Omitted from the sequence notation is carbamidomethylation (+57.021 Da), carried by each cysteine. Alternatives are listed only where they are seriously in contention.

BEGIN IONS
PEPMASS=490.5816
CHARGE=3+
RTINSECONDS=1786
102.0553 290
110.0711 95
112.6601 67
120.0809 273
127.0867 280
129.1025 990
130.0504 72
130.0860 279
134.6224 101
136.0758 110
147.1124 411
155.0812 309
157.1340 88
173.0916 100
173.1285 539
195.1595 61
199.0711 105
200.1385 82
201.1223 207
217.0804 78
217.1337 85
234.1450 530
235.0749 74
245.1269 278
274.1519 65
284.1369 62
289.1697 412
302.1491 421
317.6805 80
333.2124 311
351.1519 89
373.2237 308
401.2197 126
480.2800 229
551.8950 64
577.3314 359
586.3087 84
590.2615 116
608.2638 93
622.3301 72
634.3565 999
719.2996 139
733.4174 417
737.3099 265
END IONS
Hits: {"AKM(+15.99)SSSEVGPFVSK": "confident"}
Elemental formula: C63H104N16O22S; Monoisotopic mass: 1468.7232 Da; Error: -0.1 ppm; Intensity explained: 79%; Backbone bonds with an ion: 9 of 13; Protein: Methylglutaconyl-CoA hydratase, mitochondrial (AUH, Q13825); Organism: Homo sapiens; Neutral mass: 1468.723 Da
Labelled peaks:
* 102.06 = imm E
* 120.08 = imm F
* 127.09 = int. GP-CO
* 129.10 = y1-H2O
* 130.09 = y1-NH3
* 147.11 = y1
* 155.08 = int. GP
* 199.07 = int. SE-H2O
* 200.14 = b2
* 217.08 = int. SE
* 217.13 = int. PF-CO
* 234.15 = y2
* 235.07 = int. M(+15.99)S
* 245.13 = int. PF
* 289.17 = y5^2
* 302.15 = int. GPF
* 317.68 = y6^2
* 333.21 = y3
* 401.22 = int. VGPF
* 480.28 = y4
* 577.33 = y5
* 590.26 = b6-H2O
* 608.26 = b6
* 634.36 = y6
* 719.30 = b7-H2O
* 733.42 = y7
* 737.31 = b7

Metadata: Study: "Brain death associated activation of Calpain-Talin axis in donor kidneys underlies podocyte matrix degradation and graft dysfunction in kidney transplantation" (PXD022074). The material is from Homo sapiens. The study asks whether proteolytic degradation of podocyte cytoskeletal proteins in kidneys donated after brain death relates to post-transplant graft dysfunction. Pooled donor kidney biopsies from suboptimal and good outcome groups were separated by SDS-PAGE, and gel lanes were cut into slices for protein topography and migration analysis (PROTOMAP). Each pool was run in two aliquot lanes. Sample details: run type: fraction series; material: kidney cortex biopsy, pooled; fraction: gel slice 18. The protease used was trypsin. The instrument was Q Exactive HF.